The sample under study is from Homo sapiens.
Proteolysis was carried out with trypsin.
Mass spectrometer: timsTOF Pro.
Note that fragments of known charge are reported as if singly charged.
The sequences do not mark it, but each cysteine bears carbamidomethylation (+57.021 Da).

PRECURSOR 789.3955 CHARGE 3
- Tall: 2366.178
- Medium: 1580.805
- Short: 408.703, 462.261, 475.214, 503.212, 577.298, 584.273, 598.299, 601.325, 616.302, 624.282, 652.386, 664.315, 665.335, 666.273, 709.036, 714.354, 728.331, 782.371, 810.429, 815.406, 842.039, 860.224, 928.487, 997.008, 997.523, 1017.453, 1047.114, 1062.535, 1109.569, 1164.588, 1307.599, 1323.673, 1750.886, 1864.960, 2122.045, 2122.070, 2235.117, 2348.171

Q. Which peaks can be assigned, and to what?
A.
462.261: y(4)
577.298: y(5)
714.354: y(6)
815.406: y(7)
928.487: y(8)
810.429: y(14)^2
1750.886: y(15)
997.008: y(17)^2
2122.045: y(18)
2235.117: y(19)
503.212: b(4)
616.302: b(5)
584.273: b(9)^2
1109.569: y(19)-NH3^2
598.299: b(5)-H2O
1307.599: b(11)-H2O
2366.178: p

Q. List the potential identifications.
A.
1. MLEEIMKYEASILTHDSSIR (almost certain, 99%)

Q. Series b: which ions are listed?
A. b4, b5 and b9.

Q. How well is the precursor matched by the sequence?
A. theoretical_mz=789.3959; error=-0.5 ppm.

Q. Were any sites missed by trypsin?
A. Total missed: 1 (after K7).